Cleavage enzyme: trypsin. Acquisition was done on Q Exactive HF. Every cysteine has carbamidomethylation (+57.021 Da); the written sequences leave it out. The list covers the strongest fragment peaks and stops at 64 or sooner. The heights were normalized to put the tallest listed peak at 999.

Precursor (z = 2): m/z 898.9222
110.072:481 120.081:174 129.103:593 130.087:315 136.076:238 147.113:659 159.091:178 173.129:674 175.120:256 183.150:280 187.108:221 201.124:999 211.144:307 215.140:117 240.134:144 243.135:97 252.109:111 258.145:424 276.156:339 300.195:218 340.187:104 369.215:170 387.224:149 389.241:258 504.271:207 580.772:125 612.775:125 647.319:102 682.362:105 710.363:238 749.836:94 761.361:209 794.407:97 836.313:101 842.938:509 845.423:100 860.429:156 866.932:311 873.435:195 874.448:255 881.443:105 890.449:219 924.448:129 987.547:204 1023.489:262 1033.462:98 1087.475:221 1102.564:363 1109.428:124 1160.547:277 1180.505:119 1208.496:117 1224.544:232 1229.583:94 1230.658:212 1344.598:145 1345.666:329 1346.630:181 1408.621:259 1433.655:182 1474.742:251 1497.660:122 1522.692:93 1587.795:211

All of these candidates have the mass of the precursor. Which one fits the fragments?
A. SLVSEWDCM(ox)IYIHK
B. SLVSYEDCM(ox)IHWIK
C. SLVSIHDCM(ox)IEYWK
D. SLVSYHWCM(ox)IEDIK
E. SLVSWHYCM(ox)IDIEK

The answer is E, SLVSWHYCM(ox)IDIEK. Matching the b and y ions to the spectrum gives 5 for A, 5 for B, 5 for C, 9 for D and 17 for E.

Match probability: 0.99
Annotated peaks: b2 at 201.12 | a2 at 173.13 | y1 at 147.11 | y1-H2O at 129.10 | Imm-H at 110.07 | y2-H2O at 258.15 | y2 at 276.16 | y1-NH3 at 130.09 | y9-CH4SO at 1160.55 | y8-CH4SO at 1023.49 | b11 at 1408.62 | y3 at 389.24 | Imm-Y at 136.08 | b6 at 710.36 | y9 at 1224.54 | internal-VS at 187.11 | y8 at 1087.48 | b3 at 300.20 | b12++ at 761.36 | y4 at 504.27 | b7 at 873.44 | y11-CH4SO at 1433.66 | y10-CH4SO at 1346.63 | Imm-W at 159.09 | b4-H2O at 369.22 | b4 at 387.22 | y9++ at 612.78 | y11 at 1497.66 | b9 at 1180.51 | internal-IE-CO at 215.14 | b8 at 1033.46 | internal-IE at 243.14 | b10-CH4SO at 1229.58